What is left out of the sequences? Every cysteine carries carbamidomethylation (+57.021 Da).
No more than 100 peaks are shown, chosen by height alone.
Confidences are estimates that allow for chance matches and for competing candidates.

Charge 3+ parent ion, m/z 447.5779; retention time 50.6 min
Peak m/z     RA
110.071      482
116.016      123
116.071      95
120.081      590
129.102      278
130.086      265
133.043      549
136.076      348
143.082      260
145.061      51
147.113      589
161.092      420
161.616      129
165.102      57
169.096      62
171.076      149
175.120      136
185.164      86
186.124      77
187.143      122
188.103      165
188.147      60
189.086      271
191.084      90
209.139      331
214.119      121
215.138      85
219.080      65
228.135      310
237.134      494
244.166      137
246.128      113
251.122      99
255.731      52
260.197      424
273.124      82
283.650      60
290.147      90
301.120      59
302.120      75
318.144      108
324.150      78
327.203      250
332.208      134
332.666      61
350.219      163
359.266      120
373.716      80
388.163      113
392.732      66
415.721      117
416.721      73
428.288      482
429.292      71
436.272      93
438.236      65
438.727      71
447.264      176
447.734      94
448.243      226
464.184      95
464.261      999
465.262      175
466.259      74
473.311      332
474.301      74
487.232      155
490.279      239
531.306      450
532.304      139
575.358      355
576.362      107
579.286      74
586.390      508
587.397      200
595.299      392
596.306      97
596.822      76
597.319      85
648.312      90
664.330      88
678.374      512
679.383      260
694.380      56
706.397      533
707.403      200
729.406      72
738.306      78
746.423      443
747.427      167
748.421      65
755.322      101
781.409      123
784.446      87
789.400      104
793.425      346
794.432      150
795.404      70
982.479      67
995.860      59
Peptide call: HVINMCLNVIK
Certainty: 99%
Competing matches: n/a
Formula: C58H101N17O15S2
Theoretical neutral mass: 1339.7104 Da
Error: +1.1 ppm
Backbone bonds with an ion: 9 of 10
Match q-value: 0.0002
Precursor neutral mass: 1339.712 Da
Order not fixed by the main ion series: H1-V2
Annotation: 110.071: immonium H | 129.102: y1-H2O | 130.086: y1-NH3 | 133.043: immonium C(cam) | 147.113: y1 | 209.139: a2 | 237.134: b2 | 260.197: y2 | 327.203: internal VIN | 332.208: b3-H2O | 350.219: b3 | 359.266: y3 | 373.716: y6++ | 388.163: internal CLN | 464.261: b4 | 465.262: b4 isotope | 473.311: y4 | 487.232: internal CLNV | 586.390: y5 | 587.397: y5 isotope | 595.299: b5 | 596.306: b5 isotope | 738.306: b6-NH3 | 746.423: y6 | 747.427: y6 isotope

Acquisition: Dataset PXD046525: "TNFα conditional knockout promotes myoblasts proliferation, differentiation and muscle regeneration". Sample source (organism): Mus musculus. The study asks how loss of TNFα in muscle affects myoblast differentiation and which proteins in the TNFα pathway change. Primary myoblasts from floxed control and TNFα conditional knockout mice were differentiated for 2 days, and their nuclear and cytoplasmic proteins were profiled separately. The peptides result from digestion with trypsin. Setup: Orbitrap Exploris 480, HCD.